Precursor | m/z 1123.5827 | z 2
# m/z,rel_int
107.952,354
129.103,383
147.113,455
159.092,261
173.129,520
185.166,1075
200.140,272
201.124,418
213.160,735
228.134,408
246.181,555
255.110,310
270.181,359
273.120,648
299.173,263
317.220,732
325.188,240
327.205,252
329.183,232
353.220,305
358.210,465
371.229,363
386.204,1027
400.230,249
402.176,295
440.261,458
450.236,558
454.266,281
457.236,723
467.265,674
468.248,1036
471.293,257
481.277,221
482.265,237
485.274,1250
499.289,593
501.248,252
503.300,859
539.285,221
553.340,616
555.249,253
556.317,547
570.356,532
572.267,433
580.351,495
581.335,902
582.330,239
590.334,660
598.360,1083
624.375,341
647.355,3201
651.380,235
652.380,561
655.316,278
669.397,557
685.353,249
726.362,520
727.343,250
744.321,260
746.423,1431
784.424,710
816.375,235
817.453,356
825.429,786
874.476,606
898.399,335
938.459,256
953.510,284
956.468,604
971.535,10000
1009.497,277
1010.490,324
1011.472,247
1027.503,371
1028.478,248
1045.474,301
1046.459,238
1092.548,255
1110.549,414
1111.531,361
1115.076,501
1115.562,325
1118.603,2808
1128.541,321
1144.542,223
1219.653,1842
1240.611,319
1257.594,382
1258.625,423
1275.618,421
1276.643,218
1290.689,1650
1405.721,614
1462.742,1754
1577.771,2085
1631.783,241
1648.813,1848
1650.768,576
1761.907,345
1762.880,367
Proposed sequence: VIGTNLADGDATFPGAVGSWAVK
P(correct): 99%
Modifications: none; Chemical formula: C101H156N26O32; Precursor mass error: +5.8 ppm; Matched intensity: 75%; Bonds covered: 21 of 22; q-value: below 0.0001; Protein's organism: Nitratidesulfovibrio vulgaris; Precursor neutral mass: 2245.151 Da
Identified fragments: 129.103: y1-H2O | 147.113: y1 | 159.092: imm. W | 185.166: a2 | 200.140: int(NL-CO) | 213.160: b2 | 228.134: int(NL) | 246.181: y2 | 255.110: int(GTN-H2O) | 270.181: b3 | 273.120: int(GTN) | 299.173: int(NLA) | 317.220: y3 | 325.188: int(PGAV) | 329.183: int(TNL) | 353.220: b4-H2O | 371.229: b4 | 386.204: int(IGTN) | 402.176: int(GSWA) | 467.265: b5-H2O | 468.248: b5-NH3 | 485.274: b5 | 503.300: y4 | 580.351: b6-H2O | 581.335: b6-NH3 | 590.334: y5 | 598.360: b6 | 647.355: y6 | 651.380: b7-H2O | 669.397: b7 | 746.423: y7 | 784.424: b8 | 817.453: y8 | 874.476: y9 | 938.459: y19(2+) | 953.510: y10-H2O | 956.468: b10 | 971.535: y10 | 1009.497: b11-H2O | 1010.490: b11-NH3 | 1027.503: b11 | 1110.549: b12-H2O | 1111.531: b12-NH3 | 1115.076: parent-NH3(2+) | 1118.603: y11 | 1128.541: b12 | 1219.653: y12 | 1275.618: b13 | 1290.689: y13 | 1405.721: y14 | 1462.742: y15 | 1577.771: y16 | 1631.783: y17-NH3 | 1648.813: y17 | 1761.907: y18

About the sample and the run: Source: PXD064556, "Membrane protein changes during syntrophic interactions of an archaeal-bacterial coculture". The study covers Nitratidesulfovibrio vulgaris str. Hildenborough and Methanococcus maripaludis S2. Sample conditions: material: whole cells; medium: CCMA medium, anaerobic, 37 °C; time: stationary phase. Enzyme used for proteolysis: trypsin. The spectra come from Orbitrap Exploris 480, and fragmentation was by HCD.